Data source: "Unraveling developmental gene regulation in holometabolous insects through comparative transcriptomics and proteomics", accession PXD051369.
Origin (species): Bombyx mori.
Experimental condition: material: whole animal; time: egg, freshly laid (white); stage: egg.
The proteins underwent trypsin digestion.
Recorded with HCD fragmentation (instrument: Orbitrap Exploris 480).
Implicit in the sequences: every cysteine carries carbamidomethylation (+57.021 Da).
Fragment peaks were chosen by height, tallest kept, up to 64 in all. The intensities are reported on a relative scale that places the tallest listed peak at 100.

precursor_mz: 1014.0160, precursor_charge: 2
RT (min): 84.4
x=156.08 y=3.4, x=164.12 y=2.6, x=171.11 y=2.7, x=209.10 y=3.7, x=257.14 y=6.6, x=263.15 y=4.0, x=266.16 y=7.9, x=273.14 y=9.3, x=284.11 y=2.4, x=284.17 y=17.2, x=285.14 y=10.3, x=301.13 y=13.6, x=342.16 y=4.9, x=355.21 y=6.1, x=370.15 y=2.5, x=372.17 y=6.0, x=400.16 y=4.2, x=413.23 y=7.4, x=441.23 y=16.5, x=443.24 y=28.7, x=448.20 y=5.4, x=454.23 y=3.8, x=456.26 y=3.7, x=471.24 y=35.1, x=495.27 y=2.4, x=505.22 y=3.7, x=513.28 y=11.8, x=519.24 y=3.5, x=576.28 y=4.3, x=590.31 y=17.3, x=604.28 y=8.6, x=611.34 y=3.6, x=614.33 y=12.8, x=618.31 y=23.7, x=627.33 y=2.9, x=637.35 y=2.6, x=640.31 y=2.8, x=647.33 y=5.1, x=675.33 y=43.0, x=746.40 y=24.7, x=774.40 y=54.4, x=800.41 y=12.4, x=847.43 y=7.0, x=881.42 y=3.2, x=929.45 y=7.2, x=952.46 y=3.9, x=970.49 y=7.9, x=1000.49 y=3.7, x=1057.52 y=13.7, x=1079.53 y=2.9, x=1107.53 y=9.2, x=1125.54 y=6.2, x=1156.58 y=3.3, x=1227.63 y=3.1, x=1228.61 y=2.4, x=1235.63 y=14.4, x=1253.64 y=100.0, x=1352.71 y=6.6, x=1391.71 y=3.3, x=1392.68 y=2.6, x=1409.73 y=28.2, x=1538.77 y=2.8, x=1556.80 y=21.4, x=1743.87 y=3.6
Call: VAYHFGVPVGAEWTGTAHK
How sure: almost certain, 99%
Runners-up: nothing close
Formula: C95H135N25O25; Calculated monoisotopic mass: 2026.0061 Da; Precursor mass error: +5.6 ppm; Share of listed intensity explained: 88%; Precursor neutral mass: 2026.017 Da; Order taken from the database: V1-A2, H18-K19
Assignments:
| m/z | ion |
|---|---|
| 171.11 | b(2) |
| 209.10 | int AH |
| 257.14 | int HF-CO |
| 266.16 | y(2)-H2O |
| 273.14 | int YH-CO |
| 284.17 | y(2) |
| 285.14 | int HF |
| 301.13 | int YH |
| 342.16 | int HFG |
| 355.21 | y(3) |
| 372.17 | int AYH |
| 441.23 | int HFGV |
| 443.24 | a(4) |
| 448.20 | int YHF |
| 454.23 | int PVGAE |
| 456.26 | y(4) |
| 471.24 | b(4) |
| 495.27 | y(5)-H2O |
| 505.22 | int YHFG |
| 513.28 | y(5) |
| 519.24 | int AYHF |
| 590.31 | a(5) |
| 614.33 | y(6) |
| 618.31 | b(5) |
| 627.33 | y(12)^2 |
| 640.31 | int PVGAEW |
| 647.33 | a(6) |
| 675.33 | b(6) |
| 746.40 | a(7) |
| 774.40 | b(7) |
| 800.41 | y(7) |
| 847.43 | y(16)^2 |
| 929.45 | y(8) |
| 1000.49 | y(9) |
| 1057.52 | y(10) |
| 1156.58 | y(11) |
| 1227.63 | b(12) |
| 1235.63 | y(12)-H2O |
| 1253.64 | y(12) |
| 1352.71 | y(13) |
| 1391.71 | y(14)-H2O |
| 1409.73 | y(14) |
| 1538.77 | y(15)-H2O |
| 1556.80 | y(15) |
| 1743.87 | b(17) |